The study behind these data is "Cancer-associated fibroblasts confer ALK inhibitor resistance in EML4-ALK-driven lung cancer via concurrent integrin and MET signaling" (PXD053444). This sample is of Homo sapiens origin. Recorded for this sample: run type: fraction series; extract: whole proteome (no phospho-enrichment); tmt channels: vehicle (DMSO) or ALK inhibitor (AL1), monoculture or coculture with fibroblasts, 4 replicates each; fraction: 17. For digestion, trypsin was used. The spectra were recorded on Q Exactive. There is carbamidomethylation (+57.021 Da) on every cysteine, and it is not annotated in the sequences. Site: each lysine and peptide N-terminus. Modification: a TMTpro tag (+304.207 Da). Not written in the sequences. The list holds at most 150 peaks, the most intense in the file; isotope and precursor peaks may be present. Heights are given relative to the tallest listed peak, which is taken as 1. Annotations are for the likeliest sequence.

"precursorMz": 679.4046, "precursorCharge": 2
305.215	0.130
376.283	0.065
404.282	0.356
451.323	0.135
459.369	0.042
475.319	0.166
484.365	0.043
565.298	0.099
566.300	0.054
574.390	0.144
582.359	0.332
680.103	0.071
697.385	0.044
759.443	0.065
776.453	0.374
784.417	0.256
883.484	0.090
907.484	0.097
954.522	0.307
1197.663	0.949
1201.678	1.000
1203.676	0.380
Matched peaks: [(451.323, "y1 +K"), (582.359, "y2 +M"), (697.385, "y3 +D"), (784.417, "y4 +S"), (883.484, "y5 +V"), (954.522, "y6 +A"), (404.282, "b1 +V"), (475.319, "b2 +A"), (574.390, "b3 +V"), (776.453, "b5 +SD"), (907.484, "b6 +M"), (376.283, "a1"), (305.215, "intact tag")]
First choice: VAVSDMK
Confidence: 99%
Monoisotopic mass: 1356.7932 Da; Precursor mass error: +1.1 ppm; Explained intensity: 48%; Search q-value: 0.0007; From protein: Cytoplasmic aconitate hydratase (ACO1, P21399); Neutral mass: 1356.795 Da